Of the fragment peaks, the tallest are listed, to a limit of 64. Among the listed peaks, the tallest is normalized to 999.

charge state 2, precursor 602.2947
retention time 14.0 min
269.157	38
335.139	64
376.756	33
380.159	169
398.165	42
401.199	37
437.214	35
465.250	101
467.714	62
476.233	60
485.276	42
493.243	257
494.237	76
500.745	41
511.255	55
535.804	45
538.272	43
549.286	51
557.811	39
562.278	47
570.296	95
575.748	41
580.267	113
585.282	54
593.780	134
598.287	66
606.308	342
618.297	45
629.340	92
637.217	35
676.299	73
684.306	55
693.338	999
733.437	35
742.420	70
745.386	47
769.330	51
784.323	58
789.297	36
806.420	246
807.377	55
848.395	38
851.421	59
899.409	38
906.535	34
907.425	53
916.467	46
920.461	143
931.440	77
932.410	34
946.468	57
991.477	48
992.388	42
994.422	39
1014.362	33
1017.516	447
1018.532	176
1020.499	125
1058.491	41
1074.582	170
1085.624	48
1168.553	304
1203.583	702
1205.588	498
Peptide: Q[Deamidated]GPNLSGM[Oxidation]INR (confidence 0.95)
Modified residues: deamidation on Q1 and oxidation on M8 | Precursor mass error: +2.9 ppm | Intensity explained: 57% | Bond coverage: 6 of 10 | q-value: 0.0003 | Protein: Cytochrome c (AM587_10014614, W2LXK5) | Residues: 36-46 | Species: Phytophthora nicotianae | Precursor neutral mass: 1202.575 Da | Residues the ladder does not order: Q1-G2, M8-R11
What each peak is: b4-H2O+ (380.159) | b4+ (398.165) | b5-H2O+ (493.243) | y9-NH3++ (500.745) | b5+ (511.255) | y4+ (549.286) | p-CH4SO++ (570.296) | b6-H2O+ (580.267) | p-NH3++ (593.780) | b6+ (598.287) | y5+ (606.308) | y6-CH4SO+ (629.340) | y6-NH3+ (676.299) | y6+ (693.338) | y7-CH4SO+ (742.420) | b8-H2O+ (784.323) | y7+ (806.420) | y8+ (920.461) | y9+ (1017.516) | p+ (1203.583)

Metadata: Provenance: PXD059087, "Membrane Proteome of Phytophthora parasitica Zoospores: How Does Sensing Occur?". Species sampled: Phytophthora nicotianae. Conditions of this sample: material: zoospore flagella membrane fraction; time: zoospore stage; medium: V8 liquid medium, then 2% water agar for 7 days, zoospores released in water; extract: membrane-enriched (Mem-PER), SDS-PAGE gel band in-gel tryptic digest. Proteins were proteolysed with trypsin. Instrument used: timsTOF Pro.